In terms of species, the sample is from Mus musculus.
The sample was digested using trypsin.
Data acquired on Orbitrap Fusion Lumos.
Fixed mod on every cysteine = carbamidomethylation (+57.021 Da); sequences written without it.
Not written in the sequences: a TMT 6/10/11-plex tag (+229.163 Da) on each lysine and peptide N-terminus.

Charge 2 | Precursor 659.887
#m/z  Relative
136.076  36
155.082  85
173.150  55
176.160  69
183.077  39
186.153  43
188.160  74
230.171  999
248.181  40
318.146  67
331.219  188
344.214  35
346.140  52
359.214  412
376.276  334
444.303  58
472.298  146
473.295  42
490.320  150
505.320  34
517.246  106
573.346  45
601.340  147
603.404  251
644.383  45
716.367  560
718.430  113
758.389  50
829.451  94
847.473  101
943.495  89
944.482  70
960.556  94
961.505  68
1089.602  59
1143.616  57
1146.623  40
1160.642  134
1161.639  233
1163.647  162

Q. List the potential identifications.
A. ELEDLNK
Probability: 0.99
Runners-up: none

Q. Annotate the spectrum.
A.
230.171 → tag ion
331.219 → a1
359.214 → b1
376.276 → y1
444.303 → a2
472.298 → b2
473.295 → y2-NH3
490.320 → y2
573.346 → a3
601.340 → b3
603.404 → y3
716.367 → b4
718.430 → y4
829.451 → b5
847.473 → y5
943.495 → b6
960.556 → y6

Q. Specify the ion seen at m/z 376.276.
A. m/z: 376.276 | Ion: y1 | Description: the last residue (K), charge 1+

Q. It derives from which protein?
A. Phosphodiesterase (Pde4b, B1AWC9), residues 341 to 347; the same sequence is also encoded elsewhere (other genes: 1).